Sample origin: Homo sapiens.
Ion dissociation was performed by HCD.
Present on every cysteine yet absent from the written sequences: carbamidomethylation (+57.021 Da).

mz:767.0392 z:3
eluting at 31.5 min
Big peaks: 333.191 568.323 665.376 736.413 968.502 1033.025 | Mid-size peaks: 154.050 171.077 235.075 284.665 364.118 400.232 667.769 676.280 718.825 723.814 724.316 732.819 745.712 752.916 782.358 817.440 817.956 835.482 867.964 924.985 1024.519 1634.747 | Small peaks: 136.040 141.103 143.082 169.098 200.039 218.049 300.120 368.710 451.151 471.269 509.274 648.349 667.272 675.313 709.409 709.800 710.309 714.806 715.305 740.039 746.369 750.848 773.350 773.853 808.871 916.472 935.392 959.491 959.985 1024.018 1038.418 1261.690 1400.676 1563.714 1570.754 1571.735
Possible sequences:
#1 SM[Oxidation]ESNTESRPESLVAPPAPAGR | 99%
PTMs: oxidation on M2 | Formula: C94H155N29O36S | Monoisotopic mass: 2298.0910 Da | Species: Homo sapiens | Precursor neutral mass: 2298.096 Da
Identified fragments: 141.103 (internal-AP-CO) | 169.098 (internal-AP) | 171.077 (b2-CH4SO) | 235.075 (b2) | 284.665 (y6 2+) | 300.120 (b3-CH4SO) | 333.191 (y7 2+) | 364.118 (b3) | 368.710 (y8 2+) | 400.232 (y4) | 451.151 (b4) | 471.269 (y5) | 568.323 (y6) | 648.349 (y7-NH3) | 665.376 (y7) | 667.272 (b12-H2O 2+) | 667.769 (b12-NH3 2+) | 676.280 (b12 2+) | 709.409 (y14 2+) | 723.814 (b13-H2O 2+) | 724.316 (b13-H2O 2+ isotope) | 732.819 (b13 2+) | 736.413 (y8) | 745.712 (p-CH4SO 3+) | 752.916 (y15 2+) | 773.350 (b14-H2O 2+) | 773.853 (b14-H2O 2+ isotope) | 782.358 (b14 2+) | 808.871 (b15-H2O 2+) | 817.440 (y16 2+) | 835.482 (y9) | 867.964 (y17 2+) | 916.472 (y18-NH3 2+) | 924.985 (y18 2+) | 959.491 (y19-H2O 2+) | 959.985 (y19-NH3 2+) | 968.502 (y19 2+) | 1024.018 (y20-H2O 2+) | 1024.519 (y20-NH3 2+) | 1033.025 (y20 2+) | 1038.418 (b9) | 1261.690 (y13) | 1563.714 (b14) | 1634.747 (b15)